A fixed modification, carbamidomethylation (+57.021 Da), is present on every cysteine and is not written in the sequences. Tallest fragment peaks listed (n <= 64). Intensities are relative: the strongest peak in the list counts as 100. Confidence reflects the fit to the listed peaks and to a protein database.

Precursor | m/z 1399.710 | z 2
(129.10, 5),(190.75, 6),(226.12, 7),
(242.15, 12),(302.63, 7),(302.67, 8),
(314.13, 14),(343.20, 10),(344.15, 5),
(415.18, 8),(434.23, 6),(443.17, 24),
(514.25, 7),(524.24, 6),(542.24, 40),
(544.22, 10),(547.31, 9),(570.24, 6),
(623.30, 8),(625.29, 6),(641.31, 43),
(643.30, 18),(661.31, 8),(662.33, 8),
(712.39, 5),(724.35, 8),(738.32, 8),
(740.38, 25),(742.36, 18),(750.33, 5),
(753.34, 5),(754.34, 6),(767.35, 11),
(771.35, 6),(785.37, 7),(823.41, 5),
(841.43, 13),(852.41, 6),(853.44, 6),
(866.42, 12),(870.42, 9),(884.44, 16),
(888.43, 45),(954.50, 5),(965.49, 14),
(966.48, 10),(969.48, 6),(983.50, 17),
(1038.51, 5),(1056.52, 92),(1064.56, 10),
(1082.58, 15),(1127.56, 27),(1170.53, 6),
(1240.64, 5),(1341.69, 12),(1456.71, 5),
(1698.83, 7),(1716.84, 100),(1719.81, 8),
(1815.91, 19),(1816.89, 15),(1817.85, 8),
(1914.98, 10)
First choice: IQTPTDEVVVPYDTLAPAPEDLDATK - almost certain
Formula: C124H196N28O45
Monoisotopic mass: 2797.3909 Da
Bond coverage: 15 of 25
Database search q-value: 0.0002
From protein: UTP--glucose-1-phosphate uridylyltransferase (LOC100830469, I1ISL8)
Species: Brachypodium distachyon
Stretches of unproven order: I1-Q2, P4-E7, P11-Y12, P17-A18, P19-E20, D23-K26
Ion assignments: 129.10 [y1-H2O+] | 242.15 [b2+] | 314.13 [int. PTD] | 343.20 [b3+] | 344.15 [int. DEV] | 415.18 [int. TPTD] | 434.23 [y4+] | 443.17 [int. PTDE] | 542.24 [int. PTDEV] | 547.31 [y5+] | 570.24 [int. PEDLD] | 623.30 [int. PAPEDL] | 641.31 [int. PTDEVV] | 662.33 [y6+] | 767.35 [b7-H2O+] | 785.37 [b7+] | 866.42 [b8-H2O+] | 870.42 [y8-H2O+] | 884.44 [b8+] | 888.43 [y8+] | 965.49 [b9-H2O+] | 966.48 [b9-NH3+] | 983.50 [b9+] | 1038.51 [y10-H2O+] | 1056.52 [y10+] | 1064.56 [b10-H2O+] | 1082.58 [b10+] | 1127.56 [y11+] | 1240.64 [y12+] | 1341.69 [y13+] | 1456.71 [y14+] | 1698.83 [y16-H2O+] | 1716.84 [y16+] | 1815.91 [y17+] | 1914.98 [y18+]

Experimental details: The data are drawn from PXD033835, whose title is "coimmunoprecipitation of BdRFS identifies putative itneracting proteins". Sample origin: Brachypodium distachyon. Experimental condition: material: leaf; health: healthy; extract: co-immunoprecipitation eluate, in-gel trypsin digest. Digested with trypsin. Mass spectrometer: Q Exactive HF. Fragmentation method: HCD.